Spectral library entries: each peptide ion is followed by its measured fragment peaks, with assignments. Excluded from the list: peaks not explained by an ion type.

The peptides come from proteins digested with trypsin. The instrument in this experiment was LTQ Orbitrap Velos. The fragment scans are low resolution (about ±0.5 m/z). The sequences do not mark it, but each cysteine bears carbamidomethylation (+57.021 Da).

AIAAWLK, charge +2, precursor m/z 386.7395
157.12 : 57 = a2
185.12 : 48 = b2
256.23 : 6 = b3
351.48 : 4 = y6²⁺
446.39 : 3 = y3
447.37 : 1 = y3 isotope
517.35 : 7 = y4
518.32 : 2 = y4 isotope
588.38 : 100 = y5
589.40 : 30 = y5 isotope
626.41 : 1 = b6
Chance of being right: 0.99

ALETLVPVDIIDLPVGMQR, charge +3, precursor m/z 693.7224
314.22 : 2 = b3
344.30 : 6 = y6²⁺
397.44 : 3 = b4-H2O
400.99 : 3 = y7²⁺
415.36 : 3 = b4
434.39 : 2 = y3
491.31 : 10 = y4
510.27 : 10 = b5-H2O
511.30 : 3 = b5-H2O isotope
528.31 : 20 = b5
529.38 : 5 = b5 isotope
590.40 : 4 = y5
609.48 : 14 = b6-H2O
610.42 : 6 = b6-H2O isotope
627.46 : 49 = b6
628.47 : 16 = b6 isotope
727.18 : 100 = y13²⁺
776.77 : 73 = y14²⁺
800.56 : 9 = y7
833.30 : 3 = y15²⁺
883.49 : 4 = y16²⁺
915.57 : 17 = y8
916.60 : 7 = y8 isotope
948.35 : 5 = y17²⁺
1028.74 : 3 = y9
1029.71 : 3 = y9 isotope
1051.65 : 3 = b10
1052.67 : 2 = b10 isotope
1279.81 : 3 = b12
1280.81 : 3 = b12 isotope
Chance of being right: 0.99